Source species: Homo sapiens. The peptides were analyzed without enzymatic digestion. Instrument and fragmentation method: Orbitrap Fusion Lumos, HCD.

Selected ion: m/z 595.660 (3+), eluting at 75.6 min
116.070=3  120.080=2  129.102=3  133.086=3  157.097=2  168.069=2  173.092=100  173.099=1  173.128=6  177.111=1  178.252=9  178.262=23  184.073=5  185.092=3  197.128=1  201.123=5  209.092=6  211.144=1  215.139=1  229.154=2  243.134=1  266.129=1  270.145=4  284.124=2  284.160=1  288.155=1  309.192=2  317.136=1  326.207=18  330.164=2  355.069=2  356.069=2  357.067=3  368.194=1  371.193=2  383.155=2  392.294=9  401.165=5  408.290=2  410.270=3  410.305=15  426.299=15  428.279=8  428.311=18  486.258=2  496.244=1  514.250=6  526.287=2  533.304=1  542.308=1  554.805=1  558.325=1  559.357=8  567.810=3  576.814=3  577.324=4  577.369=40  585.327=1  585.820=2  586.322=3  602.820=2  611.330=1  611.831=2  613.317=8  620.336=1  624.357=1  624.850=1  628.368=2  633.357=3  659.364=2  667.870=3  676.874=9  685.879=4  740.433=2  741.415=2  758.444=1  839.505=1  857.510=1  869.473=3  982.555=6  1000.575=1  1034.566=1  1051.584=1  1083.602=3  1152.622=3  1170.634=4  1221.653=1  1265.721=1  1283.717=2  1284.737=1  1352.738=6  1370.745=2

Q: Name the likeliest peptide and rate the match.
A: {"SPSEIVKQITSISIEPG": 0.99}

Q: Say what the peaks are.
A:
a2	157.097
y2	173.092
internal-SI-CO	173.128
b2	185.092
internal-IT-H2O	197.128
internal-SI	201.123
internal-IT	215.139
internal-EI	243.134
internal-SIS-H2O	270.145
y3-H2O	284.124
internal-SIS	288.155
internal-SEI	330.164
b4-H2O	383.155
b4	401.165
a5	486.258
b5-H2O	496.244
b5	514.250
internal-PSEIV	526.287
b10-H2O²⁺	533.304
b10²⁺	542.308
b11-H2O²⁺	576.814
a6	585.327
b11²⁺	585.820
b6	613.317
b12-H2O²⁺	633.357
b13-H2O²⁺	676.874
b13²⁺	685.879
b7	741.415
b8	869.473
b9	982.555
b10	1083.602
b11-H2O	1152.622
b11	1170.634
b12	1283.717
b13-H2O	1352.738
b13	1370.745

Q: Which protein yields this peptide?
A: Small ribosomal subunit protein uS10 (RPS20, P60866), residues 93 to 109.

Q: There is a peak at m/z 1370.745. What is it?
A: The ion observed at m/z 1370.745 is b13. It represents the first 13 residues (SPSEIVKQITSIS), charge 1+.

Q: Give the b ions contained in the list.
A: b2, b4, b5, b6, b7, b8, b9, b10, b11, b12 and b13.